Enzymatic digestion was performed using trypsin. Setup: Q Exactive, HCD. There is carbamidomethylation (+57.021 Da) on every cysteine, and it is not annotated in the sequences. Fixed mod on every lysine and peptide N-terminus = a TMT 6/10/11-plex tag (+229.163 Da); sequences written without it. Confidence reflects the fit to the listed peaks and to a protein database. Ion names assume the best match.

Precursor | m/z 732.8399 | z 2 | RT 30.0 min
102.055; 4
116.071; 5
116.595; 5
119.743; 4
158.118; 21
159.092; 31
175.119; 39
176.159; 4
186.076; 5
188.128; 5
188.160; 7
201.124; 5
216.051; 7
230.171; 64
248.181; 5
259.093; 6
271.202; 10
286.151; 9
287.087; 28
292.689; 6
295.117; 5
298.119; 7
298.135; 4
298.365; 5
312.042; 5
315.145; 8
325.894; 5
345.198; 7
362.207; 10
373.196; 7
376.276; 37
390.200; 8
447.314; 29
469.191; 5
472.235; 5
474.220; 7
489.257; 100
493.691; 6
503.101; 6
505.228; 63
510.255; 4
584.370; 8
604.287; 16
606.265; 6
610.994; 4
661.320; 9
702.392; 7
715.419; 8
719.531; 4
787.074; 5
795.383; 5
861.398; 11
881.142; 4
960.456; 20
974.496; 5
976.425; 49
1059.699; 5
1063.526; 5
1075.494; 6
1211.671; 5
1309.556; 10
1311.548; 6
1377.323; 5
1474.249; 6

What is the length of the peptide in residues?
It has 10 residues.

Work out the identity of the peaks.
y1 +R (175.119); y3 +WQ (489.257); y8 (960.456); b1 +C (390.200); b2 +D (505.228); b4 +VG (661.320); b6 +AE (861.398); b7 +N[Deamidated] (976.425); y2-NH3 (286.151); y3-NH3 (472.235); a1 (362.207); internal-WQ (315.145); imm E (102.055); imm W (159.092); cleaved tag (230.171)

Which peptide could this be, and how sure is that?
CDVGAEN[Deamidated]WQR (confidence 0.99)

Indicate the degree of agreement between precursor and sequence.
Expected m/z 732.8406; deviation -0.9 ppm.

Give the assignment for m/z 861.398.
The peak at m/z 861.398 belongs to b6, i.e. the first 6 residues (CDVGAE), charge 1+.

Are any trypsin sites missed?
Zero missed sites.